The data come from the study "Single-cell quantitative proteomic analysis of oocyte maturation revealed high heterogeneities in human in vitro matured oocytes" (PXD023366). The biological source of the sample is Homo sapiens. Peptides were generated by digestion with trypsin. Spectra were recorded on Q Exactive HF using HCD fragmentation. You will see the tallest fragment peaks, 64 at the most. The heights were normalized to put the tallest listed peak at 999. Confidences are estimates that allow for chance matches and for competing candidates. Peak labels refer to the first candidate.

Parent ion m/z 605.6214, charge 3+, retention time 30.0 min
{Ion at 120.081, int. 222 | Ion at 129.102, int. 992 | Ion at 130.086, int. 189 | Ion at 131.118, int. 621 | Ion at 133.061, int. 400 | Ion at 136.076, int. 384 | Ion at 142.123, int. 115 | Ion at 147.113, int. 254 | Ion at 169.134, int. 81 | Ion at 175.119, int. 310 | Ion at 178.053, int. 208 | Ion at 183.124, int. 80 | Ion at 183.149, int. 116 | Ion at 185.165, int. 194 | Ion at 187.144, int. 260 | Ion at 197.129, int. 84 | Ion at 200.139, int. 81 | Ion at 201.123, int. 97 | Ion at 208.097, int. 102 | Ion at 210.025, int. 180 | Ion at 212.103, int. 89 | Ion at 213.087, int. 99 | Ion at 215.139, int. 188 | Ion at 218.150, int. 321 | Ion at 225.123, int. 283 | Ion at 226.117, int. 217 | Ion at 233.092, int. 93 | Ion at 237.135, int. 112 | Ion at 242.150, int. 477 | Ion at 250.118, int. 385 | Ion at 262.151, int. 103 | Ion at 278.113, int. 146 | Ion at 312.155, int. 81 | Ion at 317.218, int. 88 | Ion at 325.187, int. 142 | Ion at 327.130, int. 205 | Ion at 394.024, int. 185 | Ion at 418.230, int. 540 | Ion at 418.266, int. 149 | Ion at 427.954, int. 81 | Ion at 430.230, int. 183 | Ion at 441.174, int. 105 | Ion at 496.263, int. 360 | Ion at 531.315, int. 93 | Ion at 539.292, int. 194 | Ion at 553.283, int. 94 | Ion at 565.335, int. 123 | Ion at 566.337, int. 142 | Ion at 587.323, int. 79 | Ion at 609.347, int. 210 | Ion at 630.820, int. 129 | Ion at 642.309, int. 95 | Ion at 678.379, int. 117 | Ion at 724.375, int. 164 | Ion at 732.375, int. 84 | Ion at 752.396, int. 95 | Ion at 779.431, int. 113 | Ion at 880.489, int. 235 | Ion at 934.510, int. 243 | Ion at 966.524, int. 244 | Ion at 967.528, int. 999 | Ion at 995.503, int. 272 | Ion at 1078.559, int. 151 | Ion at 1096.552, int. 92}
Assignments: 175.119 y1 +R, 496.263 y4 +PSH, 609.347 y5 +I, 724.375 y6 +D, 934.510 y8 +PI, 630.820 y11++ +PND, 278.113 b2 +NY, 441.174 b3 +Y, 250.118 a2, 136.076 immonium Y
Putative peptide: NYYNPNDPIDIPSHR
Confidence in the match: 0.99
Mods: none; Calculated monoisotopic mass: 1813.8384 Da; Precursor error: +2.2 ppm; Bonds covered: 8 of 14; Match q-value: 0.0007; Source protein: Piwi-like protein 1 (PIWIL1, Q96J94); Observed mass: 1813.842 Da; Order taken from the database: N1-Y2, P5-D7, P8-I9, P12-H14
Another precursor seems to contribute: LQSSNIFTVAK, 2+, precursor 604.34. Ions: 147.113 y1, 218.150 y2, 242.150 b2, 317.218 y3, 418.266 y4, 565.335 y5, 966.524 y9